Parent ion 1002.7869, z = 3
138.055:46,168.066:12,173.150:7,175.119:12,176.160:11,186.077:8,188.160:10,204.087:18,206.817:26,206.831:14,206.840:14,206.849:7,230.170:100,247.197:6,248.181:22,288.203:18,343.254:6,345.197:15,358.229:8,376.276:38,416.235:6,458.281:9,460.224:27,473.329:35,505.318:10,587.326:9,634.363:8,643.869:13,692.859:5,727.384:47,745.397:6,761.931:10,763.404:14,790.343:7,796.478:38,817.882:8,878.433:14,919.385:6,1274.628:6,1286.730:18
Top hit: (+229.16)-DDSNEEENK(+229.16)DS(+79.97)LVDDEEEK(+229.16) [confident]
Mods: a TMT 6/10/11-plex tag on the N-terminus, a TMT 6/10/11-plex tag on K9, phosphorylation on S11 and a TMT 6/10/11-plex tag on K19; Chemical formula: C111[13C]12H196N26[15N]3O55P; Explained intensity: 37%; From protein: Thioredoxin-related transmembrane protein 4 (TMX4, Q9H1E5); Residues: 249-267; Measured neutral mass: 3005.339 Da; Residues whose order the peaks leave open: S3-E5, E7-D10, S11-D14
Identified fragments:
cleaved tag 230.17
y1 376.28
b2 460.22
b1 345.20
y5 878.43
y4 763.40
y2 505.32
y3 634.36
b10^2+ 817.88
b5 790.34
y9-98 1274.63
b6 919.39
y4-18 745.40

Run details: In terms of species, the sample is from Homo sapiens. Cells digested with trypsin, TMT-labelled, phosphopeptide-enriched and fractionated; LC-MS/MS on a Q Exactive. Recorded for this sample: strain: MCF-7; material: cells; mixed conditions: estrogen; estrogen plus rapamycin. The instrument used was Q Exactive.